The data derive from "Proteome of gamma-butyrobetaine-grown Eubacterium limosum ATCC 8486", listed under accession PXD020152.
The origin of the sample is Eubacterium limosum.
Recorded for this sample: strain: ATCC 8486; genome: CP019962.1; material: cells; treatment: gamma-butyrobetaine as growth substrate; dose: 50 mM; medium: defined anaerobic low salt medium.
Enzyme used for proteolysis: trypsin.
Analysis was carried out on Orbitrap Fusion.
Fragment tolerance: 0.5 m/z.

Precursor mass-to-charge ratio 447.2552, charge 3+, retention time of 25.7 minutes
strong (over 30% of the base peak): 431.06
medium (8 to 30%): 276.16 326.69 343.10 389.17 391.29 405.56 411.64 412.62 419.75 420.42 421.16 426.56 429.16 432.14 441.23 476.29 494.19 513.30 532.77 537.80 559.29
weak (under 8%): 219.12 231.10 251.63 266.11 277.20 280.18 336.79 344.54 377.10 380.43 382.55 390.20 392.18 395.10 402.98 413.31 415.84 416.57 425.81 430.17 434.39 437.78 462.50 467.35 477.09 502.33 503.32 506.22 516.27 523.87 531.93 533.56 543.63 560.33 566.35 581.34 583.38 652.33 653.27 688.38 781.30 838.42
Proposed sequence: KHPAFAEGILTR (prob. 99%)
PTMs: none
Mass error: +2.2 ppm
Intensity explained: 38%
Bonds covered: 9 of 11
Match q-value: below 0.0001
Explained peaks: 266.11 [b2]; 276.16 [y2]; 326.69 [b6^2+]; 389.17 [y3]; 390.20 [y3 13C]; 391.29 [b7^2+]; 419.75 [b8^2+]; 434.39 [b4]; 441.23 [parent-H2O^3+]; 476.29 [b9^2+]; 502.33 [y4]; 532.77 [b10^2+]; 537.80 [y10^2+]; 559.29 [y5]; 560.33 [y5 13C]; 581.34 [b5]; 583.38 [b11^2+]; 652.33 [b6]; 653.27 [b6 13C]; 688.38 [y6]; 781.30 [b7]; 838.42 [b8]